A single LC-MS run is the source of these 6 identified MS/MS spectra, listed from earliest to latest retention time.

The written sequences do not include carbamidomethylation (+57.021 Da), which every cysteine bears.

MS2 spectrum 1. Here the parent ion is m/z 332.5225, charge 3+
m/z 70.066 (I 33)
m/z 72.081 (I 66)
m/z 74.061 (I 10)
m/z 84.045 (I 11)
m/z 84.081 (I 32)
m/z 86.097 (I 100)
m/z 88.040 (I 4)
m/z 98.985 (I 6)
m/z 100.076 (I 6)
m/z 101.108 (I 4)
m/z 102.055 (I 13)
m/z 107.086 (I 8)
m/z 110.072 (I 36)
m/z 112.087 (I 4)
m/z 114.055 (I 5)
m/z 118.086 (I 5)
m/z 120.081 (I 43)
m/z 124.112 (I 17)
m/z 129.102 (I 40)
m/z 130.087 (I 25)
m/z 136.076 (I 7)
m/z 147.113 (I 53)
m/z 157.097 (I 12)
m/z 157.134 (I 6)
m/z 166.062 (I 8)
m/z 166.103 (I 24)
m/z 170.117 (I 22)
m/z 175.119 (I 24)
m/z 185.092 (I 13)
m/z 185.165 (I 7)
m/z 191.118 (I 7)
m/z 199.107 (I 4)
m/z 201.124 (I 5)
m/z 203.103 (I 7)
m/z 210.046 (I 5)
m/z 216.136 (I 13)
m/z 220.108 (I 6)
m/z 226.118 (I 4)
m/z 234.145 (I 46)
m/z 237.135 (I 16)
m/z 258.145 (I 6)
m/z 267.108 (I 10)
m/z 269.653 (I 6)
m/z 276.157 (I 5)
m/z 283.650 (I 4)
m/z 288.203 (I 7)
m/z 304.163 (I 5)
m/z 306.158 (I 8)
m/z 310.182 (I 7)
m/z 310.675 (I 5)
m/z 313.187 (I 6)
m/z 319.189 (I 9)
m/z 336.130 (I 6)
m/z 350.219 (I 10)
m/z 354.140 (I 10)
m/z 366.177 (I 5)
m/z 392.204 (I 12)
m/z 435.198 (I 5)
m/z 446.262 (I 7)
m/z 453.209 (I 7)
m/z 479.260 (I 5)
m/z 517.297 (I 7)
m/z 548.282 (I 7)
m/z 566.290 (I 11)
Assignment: LVHESVPSK
Confidence: near certain, 99%
Modified residues: none; Error: +0.9 ppm; Share of listed intensity explained: 70%; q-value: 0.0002; Residues whose order the peaks leave open: L1-V2
Fragment matches: 147.113 is y1; 74.061 is y1++; 234.145 is y2; 166.103 is y3++; 517.297 is y5; 392.204 is y7++; 350.219 is b3; 479.260 is b4; 566.290 is b5; 283.650 is b5++; 129.102 is y1-H2O; 130.087 is y1-NH3; 216.136 is y2-H2O; 313.187 is y3-H2O; 157.097 is y3-H2O++; 548.282 is b5-H2O; 185.165 is a2; 185.092 is internal PS; 237.135 is internal VH; 267.108 is internal HE; 336.130 is internal HES-H2O; 354.140 is internal HES; 366.177 is internal VHE; 453.209 is internal VHES; 70.066 is P immonium; 72.081 is V immonium; 84.045 is E-H2O immonium; 84.081 is K-NH3 immonium; 86.097 is L/I immonium; 101.108 is K immonium; 102.055 is E immonium; 110.072 is H immonium

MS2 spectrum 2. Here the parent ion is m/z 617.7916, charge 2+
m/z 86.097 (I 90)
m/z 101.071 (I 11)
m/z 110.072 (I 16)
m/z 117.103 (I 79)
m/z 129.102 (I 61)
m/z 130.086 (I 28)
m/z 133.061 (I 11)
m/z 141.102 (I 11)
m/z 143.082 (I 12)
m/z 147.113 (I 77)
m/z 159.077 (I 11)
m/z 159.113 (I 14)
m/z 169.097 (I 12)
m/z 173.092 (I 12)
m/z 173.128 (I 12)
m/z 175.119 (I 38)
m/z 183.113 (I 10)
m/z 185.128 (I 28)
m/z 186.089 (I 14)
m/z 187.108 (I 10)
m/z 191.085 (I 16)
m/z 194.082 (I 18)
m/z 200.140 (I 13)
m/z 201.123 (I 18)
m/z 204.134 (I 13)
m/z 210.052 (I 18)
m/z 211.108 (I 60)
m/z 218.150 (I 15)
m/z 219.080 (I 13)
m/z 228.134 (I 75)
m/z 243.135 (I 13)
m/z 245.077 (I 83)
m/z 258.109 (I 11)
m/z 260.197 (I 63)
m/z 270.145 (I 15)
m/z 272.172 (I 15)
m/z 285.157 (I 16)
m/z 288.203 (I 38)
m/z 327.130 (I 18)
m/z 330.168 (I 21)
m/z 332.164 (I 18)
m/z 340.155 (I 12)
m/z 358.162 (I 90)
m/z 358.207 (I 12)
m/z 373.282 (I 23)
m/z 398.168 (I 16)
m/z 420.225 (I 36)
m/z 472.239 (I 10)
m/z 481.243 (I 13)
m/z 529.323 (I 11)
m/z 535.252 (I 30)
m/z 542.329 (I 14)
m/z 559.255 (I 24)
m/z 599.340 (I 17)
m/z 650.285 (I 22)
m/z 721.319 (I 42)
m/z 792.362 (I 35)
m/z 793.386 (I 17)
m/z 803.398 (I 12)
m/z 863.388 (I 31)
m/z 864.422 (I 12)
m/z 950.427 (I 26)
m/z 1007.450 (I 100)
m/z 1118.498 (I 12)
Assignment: VQGSAAADDCLK
Confidence: near certain, 99%
Modified residues: only the fixed ones; Error: +2.2 ppm; Share of listed intensity explained: 52%; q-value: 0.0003; Residues whose order the peaks leave open: V1-Q2
Fragment matches: 147.113 is y1; 260.197 is y2; 420.225 is y3; 535.252 is y4; 650.285 is y5; 721.319 is y6; 792.362 is y7; 863.388 is y8; 950.427 is y9; 1007.450 is y10; 228.134 is b2; 285.157 is b3; 129.102 is y1-H2O; 130.086 is y1-NH3; 1118.498 is y11-NH3; 559.255 is y11-H2O++; 211.108 is b2-NH3; 200.140 is a2; 143.082 is internal AA; 159.077 is internal SA; 186.089 is internal QG; 258.109 is internal AAD; 86.097 is L/I immonium; 101.071 is Q immonium

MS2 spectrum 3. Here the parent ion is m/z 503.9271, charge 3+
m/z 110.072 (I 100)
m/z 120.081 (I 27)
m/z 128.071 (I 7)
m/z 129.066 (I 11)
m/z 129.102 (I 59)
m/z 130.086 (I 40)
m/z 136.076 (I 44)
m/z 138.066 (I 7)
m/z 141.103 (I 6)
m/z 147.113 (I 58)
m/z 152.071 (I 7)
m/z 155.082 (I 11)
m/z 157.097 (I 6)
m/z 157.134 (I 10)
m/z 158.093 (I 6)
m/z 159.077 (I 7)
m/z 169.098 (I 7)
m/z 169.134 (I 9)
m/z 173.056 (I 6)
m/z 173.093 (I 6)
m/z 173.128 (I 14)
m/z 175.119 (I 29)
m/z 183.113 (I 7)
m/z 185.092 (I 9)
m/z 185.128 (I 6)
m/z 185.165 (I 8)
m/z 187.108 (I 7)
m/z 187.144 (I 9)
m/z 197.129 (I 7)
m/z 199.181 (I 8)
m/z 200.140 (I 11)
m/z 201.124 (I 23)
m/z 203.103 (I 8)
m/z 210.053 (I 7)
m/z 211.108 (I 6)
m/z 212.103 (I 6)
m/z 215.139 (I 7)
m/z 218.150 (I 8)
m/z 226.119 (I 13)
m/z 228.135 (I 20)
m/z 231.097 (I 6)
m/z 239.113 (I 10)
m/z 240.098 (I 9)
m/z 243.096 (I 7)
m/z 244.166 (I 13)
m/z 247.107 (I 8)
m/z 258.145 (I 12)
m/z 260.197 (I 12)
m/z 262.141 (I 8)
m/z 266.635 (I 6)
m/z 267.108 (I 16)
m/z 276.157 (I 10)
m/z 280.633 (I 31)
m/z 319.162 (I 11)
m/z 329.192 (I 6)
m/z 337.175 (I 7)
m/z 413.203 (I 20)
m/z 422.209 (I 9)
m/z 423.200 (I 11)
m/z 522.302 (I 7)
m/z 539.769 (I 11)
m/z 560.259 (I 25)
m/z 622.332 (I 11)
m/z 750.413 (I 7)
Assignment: HEGVERDLAALGDK
Confidence: very likely, 90%
Modified residues: none; Error: +0.8 ppm; Share of listed intensity explained: 37%; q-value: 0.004; Residues whose order the peaks leave open: H1-E2, G3-V4, E5-A10
Fragment matches: 147.113 is y1; 262.141 is y2; 319.162 is y3; 622.332 is y12++; 267.108 is b2; 423.200 is b4; 212.103 is b4++; 539.769 is b10++; 129.102 is y1-H2O; 130.086 is y1-NH3; 239.113 is a2; 110.072 is H immonium

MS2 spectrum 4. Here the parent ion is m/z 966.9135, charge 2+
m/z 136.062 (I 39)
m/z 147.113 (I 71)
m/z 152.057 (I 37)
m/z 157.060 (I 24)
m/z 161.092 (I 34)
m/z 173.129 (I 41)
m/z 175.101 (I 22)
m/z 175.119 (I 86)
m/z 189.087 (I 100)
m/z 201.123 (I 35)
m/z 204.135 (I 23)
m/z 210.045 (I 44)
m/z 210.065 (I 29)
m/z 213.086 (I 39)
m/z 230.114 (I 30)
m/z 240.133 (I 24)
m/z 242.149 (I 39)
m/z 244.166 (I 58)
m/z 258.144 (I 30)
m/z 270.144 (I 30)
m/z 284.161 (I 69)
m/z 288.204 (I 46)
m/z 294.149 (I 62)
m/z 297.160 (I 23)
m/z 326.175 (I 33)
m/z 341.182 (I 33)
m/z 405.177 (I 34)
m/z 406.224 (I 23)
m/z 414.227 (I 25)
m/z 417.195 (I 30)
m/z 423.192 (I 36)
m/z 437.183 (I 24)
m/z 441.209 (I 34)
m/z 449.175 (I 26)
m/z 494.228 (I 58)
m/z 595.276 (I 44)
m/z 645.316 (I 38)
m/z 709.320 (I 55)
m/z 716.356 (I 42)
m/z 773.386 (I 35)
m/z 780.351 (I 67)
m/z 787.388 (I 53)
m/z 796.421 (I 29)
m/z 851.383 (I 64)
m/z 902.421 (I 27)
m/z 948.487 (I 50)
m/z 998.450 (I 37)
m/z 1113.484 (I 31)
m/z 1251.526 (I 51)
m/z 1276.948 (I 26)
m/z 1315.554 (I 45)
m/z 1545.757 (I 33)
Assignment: TSIDNSSDDFAANTAEM(ox)K
Confidence: near certain, 99%
Modified residues: oxidation on M17; Error: +3.6 ppm; Share of listed intensity explained: 46%; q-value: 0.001; Residues whose order the peaks leave open: T1-S2, I3-D4, N5-S6, S7-D8
Fragment matches: 147.113 is y1; 294.149 is y2; 423.192 is y3; 494.228 is y4; 595.276 is y5; 709.320 is y6; 780.351 is y7; 851.383 is y8; 998.450 is y9; 1113.484 is y10; 1315.554 is y12; 189.087 is b2; 417.195 is b4; 405.177 is y3-H2O; 645.316 is y6-CH4SO; 716.356 is y7-CH4SO; 787.388 is y8-CH4SO; 284.161 is b3-H2O; 161.092 is a2

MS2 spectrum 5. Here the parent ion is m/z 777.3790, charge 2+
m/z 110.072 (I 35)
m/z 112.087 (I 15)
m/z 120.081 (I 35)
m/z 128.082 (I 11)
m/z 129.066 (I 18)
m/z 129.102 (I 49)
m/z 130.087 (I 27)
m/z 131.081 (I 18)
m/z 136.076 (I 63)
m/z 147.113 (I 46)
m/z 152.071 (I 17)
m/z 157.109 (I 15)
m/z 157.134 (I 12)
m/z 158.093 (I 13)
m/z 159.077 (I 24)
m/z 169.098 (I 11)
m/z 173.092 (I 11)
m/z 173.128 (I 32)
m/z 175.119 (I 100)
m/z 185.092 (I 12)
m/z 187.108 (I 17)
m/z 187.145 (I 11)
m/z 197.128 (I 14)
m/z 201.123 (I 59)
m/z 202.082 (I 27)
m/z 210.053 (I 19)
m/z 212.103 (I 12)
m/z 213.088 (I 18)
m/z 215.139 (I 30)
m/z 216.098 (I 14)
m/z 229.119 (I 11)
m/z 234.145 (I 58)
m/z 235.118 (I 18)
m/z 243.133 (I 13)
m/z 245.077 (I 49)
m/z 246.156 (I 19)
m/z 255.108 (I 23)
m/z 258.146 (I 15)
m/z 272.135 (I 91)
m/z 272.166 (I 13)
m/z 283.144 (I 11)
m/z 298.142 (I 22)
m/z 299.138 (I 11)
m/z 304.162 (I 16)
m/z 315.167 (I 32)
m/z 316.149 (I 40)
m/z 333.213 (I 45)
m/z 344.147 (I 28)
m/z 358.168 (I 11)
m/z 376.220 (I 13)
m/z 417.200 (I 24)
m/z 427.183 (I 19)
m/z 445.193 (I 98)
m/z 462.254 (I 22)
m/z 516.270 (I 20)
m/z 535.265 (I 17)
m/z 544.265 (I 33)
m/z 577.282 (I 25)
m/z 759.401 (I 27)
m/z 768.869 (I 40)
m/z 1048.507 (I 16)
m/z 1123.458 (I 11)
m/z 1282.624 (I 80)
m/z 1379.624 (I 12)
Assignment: RDPHYAFLSYER
Confidence: very likely, 90%
Modified residues: none; Error: +0.8 ppm; Share of listed intensity explained: 34%; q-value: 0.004; Residues whose order the peaks leave open: R1-D2, P3-H4, Y5-S9
Fragment matches: 175.119 is y1; 304.162 is y2; 1048.507 is y8; 1282.624 is y10; 272.135 is b2; 544.265 is b9++; 1379.624 is b11; 157.109 is y1-H2O; 158.093 is y1-NH3; 255.108 is b2-NH3; 535.265 is b9-H2O++; 768.869 is parent-NH3++; 110.072 is H immonium; 112.087 is R-NH3 immonium; 120.081 is F immonium; 136.076 is Y immonium

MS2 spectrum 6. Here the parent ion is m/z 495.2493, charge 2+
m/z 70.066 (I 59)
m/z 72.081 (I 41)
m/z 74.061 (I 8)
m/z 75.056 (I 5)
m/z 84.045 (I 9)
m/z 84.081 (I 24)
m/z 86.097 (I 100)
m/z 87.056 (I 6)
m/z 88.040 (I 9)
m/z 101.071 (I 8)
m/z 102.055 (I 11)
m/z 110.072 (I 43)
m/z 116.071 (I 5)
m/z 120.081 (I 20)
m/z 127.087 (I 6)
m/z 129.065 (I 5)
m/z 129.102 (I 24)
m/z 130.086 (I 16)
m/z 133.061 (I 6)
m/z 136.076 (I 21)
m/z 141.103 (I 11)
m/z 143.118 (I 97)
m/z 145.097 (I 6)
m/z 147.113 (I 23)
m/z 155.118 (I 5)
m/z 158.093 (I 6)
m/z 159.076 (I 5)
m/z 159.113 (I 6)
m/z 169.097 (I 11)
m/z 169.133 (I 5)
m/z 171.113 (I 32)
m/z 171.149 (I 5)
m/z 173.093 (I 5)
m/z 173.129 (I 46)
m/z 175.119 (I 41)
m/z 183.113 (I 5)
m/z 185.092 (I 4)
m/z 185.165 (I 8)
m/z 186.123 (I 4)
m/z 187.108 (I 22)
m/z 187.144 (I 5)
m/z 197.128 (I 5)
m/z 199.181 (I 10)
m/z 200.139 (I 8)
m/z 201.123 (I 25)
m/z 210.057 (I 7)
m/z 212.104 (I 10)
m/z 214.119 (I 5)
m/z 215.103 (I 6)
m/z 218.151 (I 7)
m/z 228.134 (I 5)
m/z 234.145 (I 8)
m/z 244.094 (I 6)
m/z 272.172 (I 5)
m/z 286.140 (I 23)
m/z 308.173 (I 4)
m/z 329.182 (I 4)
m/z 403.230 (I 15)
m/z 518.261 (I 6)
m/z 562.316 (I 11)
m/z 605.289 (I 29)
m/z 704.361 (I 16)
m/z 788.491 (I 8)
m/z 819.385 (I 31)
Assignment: GIDVSDLDR
Confidence: near certain, 99%
Modified residues: none; Error: +1.5 ppm; Share of listed intensity explained: 47%; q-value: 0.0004; Residues whose order the peaks leave open: G1-I2, L7-D8
Fragment matches: 175.119 is y1; 403.230 is y3; 518.261 is y4; 605.289 is y5; 704.361 is y6; 819.385 is y7; 171.113 is b2; 286.140 is b3; 158.093 is y1-NH3; 143.118 is a2; 159.113 is internal VS-CO; 169.097 is internal VS-H2O; 187.108 is internal VS; 215.103 is internal DV; 72.081 is V immonium; 86.097 is L/I immonium; 88.040 is D immonium

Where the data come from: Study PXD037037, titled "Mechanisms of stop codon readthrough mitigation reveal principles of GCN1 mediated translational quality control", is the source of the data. Species in the dataset: Caenorhabditis elegans and Homo sapiens. The study examines how metazoan cells clear proteins made by stop codon readthrough into the 3′UTR, involving the BAG6 chaperone complex and the ribosome collision sensor GCN1. Proteomics covers affinity pull-downs (GFP-Trap interactome and mRNA pull-down of a YFP reporter) from C. elegans and samples from human HEK293 cells. Enzyme: trypsin. The instrument was Q Exactive HF, and the fragmentation method was HCD.